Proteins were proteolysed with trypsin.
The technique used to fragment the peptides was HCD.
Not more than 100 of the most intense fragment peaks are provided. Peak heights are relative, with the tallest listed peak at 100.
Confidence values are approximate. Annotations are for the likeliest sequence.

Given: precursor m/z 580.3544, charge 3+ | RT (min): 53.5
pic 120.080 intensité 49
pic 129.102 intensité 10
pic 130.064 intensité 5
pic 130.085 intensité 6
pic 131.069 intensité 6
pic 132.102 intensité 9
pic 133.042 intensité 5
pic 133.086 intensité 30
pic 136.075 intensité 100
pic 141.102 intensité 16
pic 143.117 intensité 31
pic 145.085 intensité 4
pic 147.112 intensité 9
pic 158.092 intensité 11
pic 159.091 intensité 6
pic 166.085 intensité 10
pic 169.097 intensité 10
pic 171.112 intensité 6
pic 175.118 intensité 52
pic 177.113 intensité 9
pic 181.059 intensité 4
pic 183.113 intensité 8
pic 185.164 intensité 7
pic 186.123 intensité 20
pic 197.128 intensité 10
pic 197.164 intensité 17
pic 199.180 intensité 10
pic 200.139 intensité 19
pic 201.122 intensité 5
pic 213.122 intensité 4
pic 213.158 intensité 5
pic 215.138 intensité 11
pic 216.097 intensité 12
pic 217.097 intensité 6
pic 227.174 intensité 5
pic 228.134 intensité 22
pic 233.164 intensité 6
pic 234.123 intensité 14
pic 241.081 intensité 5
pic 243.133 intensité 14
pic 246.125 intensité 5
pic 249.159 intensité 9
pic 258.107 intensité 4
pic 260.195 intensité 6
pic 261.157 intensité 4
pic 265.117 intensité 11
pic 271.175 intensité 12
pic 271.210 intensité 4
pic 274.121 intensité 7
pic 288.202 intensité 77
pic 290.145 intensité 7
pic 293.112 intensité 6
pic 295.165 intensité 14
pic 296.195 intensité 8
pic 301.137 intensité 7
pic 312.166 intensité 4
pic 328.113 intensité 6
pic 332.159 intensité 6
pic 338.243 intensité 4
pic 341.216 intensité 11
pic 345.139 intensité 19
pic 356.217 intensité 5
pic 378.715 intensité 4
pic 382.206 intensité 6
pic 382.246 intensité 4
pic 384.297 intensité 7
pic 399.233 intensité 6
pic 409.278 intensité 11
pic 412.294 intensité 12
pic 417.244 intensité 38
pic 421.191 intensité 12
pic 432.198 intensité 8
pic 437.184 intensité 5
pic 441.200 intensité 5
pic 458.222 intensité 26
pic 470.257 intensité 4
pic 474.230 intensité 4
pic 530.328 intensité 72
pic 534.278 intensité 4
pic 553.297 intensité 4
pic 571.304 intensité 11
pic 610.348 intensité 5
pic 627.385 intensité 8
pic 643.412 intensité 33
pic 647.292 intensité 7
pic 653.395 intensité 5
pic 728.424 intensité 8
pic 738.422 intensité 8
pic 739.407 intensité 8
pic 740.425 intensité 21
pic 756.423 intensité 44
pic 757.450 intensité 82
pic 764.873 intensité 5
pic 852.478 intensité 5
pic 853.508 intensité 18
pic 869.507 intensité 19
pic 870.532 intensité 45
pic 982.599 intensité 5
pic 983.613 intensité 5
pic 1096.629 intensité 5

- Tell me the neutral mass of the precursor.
  1738.041 Da. Working: subtract the proton mass 1.00728 from the m/z, then multiply by 3.

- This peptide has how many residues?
  14 residues long.

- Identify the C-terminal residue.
  Arginine (R)

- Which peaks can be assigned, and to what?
  b2-H2O 2+ 141.102, y1-NH3 158.092, y1 175.118, internal IS-H2O 183.113, b1 186.123, internal II-CO 199.180, internal LN-CO 200.139, internal IS 201.122, internal EI-CO 215.138, internal SQ 216.097, internal II 227.174, internal LN 228.134, internal EI 243.133, internal QE 258.107, y2-NH3 271.175, a2 271.210, y2 288.202, internal ILN 341.216, internal SQE 345.139, internal EIL 356.217, b6 2+ 378.715, a3 384.297, y3-H2O 399.233, b3 412.294, y3 417.244, internal ISQE 458.222, internal EILN 470.257, y4 530.328, b5-NH3 610.348, b5 627.385, y5 643.412, b11-NH3 2+ 653.395, a6 728.424, y6-NH3 740.425, b6 756.423, y6 757.450, b7-NH3 852.478, y7-NH3 853.508, b7 869.507, y7 870.532, b8 982.599, y8 983.613, b9 1096.629

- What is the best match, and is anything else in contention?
  1. [+57.0215]-KIISQEILNLIELR (confidence 0.90)

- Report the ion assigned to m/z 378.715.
  Ion: b6 2+. m/z: 378.715. Corresponds to the first 6 residues (KIISQE), charge 2+.

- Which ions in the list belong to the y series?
  y1, y2, y3, y4, y5, y6, y7 and y8.

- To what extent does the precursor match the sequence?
  A theoretical m/z of 580.3524 puts the error at +3.5 ppm.

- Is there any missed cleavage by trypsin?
  The peptide has 1, after K1.